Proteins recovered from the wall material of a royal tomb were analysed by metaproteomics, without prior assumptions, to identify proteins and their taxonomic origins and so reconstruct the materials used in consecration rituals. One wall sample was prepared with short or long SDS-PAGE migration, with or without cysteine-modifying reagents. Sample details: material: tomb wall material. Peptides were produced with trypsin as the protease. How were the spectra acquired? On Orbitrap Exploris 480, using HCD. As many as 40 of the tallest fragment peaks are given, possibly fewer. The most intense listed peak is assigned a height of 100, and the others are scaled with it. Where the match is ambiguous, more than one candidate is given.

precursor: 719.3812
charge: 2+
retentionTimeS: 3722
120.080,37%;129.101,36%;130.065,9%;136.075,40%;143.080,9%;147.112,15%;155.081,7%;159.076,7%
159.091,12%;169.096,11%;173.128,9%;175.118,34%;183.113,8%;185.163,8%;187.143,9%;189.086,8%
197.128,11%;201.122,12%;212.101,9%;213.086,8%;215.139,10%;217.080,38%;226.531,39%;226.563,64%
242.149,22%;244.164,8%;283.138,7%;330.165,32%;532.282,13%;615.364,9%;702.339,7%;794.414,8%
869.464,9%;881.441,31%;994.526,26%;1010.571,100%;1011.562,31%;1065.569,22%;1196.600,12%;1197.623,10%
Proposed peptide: AAVMALSYVAQSAR (very high, 99%)
Modified residues: none; Elemental formula: C62H104N18O19S; Monoisotopic mass: 1436.7446 Da; Precursor mass error: +2.3 ppm; Share of listed intensity explained: 27%; Bonds covered: 8 of 13; Order not fixed by the main ion series: Y8-V9, A10-A13
Fragment ions: 136.075 [imm(Y)], 175.118 [y1], 881.441 [y8], 994.526 [y9], 242.149 [b3], 1065.569 [y10], 532.282 [y5], 1196.600 [y11], 143.080 [b2], 794.414 [y7]